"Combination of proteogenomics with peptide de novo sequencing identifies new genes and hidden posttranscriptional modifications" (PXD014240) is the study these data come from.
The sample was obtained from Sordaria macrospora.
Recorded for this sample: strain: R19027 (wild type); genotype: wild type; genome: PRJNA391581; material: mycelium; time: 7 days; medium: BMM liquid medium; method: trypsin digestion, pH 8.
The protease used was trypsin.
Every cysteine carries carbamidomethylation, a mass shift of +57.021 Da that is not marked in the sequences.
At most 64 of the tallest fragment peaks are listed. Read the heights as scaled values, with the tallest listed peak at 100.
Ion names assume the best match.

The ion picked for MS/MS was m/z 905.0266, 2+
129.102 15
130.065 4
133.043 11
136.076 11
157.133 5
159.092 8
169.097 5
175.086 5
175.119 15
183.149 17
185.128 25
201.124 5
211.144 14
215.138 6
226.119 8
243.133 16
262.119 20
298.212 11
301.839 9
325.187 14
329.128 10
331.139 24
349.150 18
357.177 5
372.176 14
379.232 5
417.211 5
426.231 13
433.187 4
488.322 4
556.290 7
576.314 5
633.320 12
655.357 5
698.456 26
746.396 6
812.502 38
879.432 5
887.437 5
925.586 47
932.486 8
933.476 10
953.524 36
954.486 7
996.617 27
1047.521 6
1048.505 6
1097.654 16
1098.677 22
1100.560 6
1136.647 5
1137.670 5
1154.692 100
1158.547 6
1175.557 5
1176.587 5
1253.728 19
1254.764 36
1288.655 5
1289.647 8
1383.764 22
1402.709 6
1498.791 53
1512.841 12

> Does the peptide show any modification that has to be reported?
No reportable modification.

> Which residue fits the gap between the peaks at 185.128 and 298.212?
Gap 113.084: leucine or isoleucine (L/I), residue mass 113.084.

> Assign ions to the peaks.
157.13 is a2 | 175.12 is y1 | 185.13 is b2 | 298.21 is b3 | 325.19 is internal-INP | 372.18 is internal-LEE | 426.23 is internal-NPIT | 488.32 is y4 | 556.29 is b5 | 655.36 is b6 | 698.46 is y6 | 812.50 is y7 | 925.59 is y8 | 996.62 is y9 | 1097.65 is y10 | 1137.67 is y11-17 | 1154.69 is y11

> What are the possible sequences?
ALLEEVGTAINPITLVR
P(correct): 0.99
Probably mixed in: FNSLCPAPLNTPLLQDWLGDDKAK (3+), giving 262.12 is b2 | 349.15 is b3 | 633.32 is y6 | 932.49 is y8 | 1288.66 is y11 | 1498.79 is y13